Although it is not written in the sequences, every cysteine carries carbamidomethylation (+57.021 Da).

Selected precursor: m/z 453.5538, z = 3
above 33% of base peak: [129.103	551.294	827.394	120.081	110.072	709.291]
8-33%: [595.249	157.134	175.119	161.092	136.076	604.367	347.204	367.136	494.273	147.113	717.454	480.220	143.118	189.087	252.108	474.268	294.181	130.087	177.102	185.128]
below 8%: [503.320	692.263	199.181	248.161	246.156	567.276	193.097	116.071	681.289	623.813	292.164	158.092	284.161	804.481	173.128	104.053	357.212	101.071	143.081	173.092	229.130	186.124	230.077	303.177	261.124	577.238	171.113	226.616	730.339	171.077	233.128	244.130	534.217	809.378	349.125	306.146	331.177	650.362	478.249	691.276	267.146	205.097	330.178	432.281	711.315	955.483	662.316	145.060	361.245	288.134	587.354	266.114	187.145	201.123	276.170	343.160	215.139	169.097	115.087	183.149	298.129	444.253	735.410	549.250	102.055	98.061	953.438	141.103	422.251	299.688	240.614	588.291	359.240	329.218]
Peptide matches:
1. HNDLDNVGFTAR (prob. 99%)
Elemental formula: C57H87N19O20
Calculated mass: 1357.6375 Da
Error: +1.5 ppm
Backbone bonds with an ion: 10 of 11
Organism: Myxococcus xanthus
Peak annotations: {"110.072": "immonium H", "120.081": "immonium F", "158.092": "y1-NH3", "175.119": "y1", "229.130": "y2-NH3", "240.614": "b4++", "246.156": "y2", "252.108": "b2", "267.146": "y5-H2O++", "288.134": "GFT-H2O internal", "298.129": "b5++", "306.146": "GFT internal", "330.178": "y3-NH3", "343.160": "NDL internal", "347.204": "y3", "349.125": "b3-H2O", "367.136": "b3", "480.220": "b4", "494.273": "y4", "551.294": "y5", "577.238": "b5-H2O", "595.249": "b5", "650.362": "y6", "691.276": "b6-H2O", "692.263": "b6-NH3", "709.291": "b6"}
Apparently also in the isolation window: TSLTAAITK, 2+, precursor 453.27. Ions: y1 147.113, b2 189.087, y2 248.161, y3 361.245, y4 432.281, y5 503.320, y6 604.367, y7 717.454, y8 804.481

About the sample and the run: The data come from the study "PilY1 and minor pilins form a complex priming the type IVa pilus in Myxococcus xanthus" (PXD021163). The origin of the sample is Myxococcus xanthus DK 1622. Experimental condition: strain: DK1622 derivative. The protease used was trypsin. Run on Q Exactive.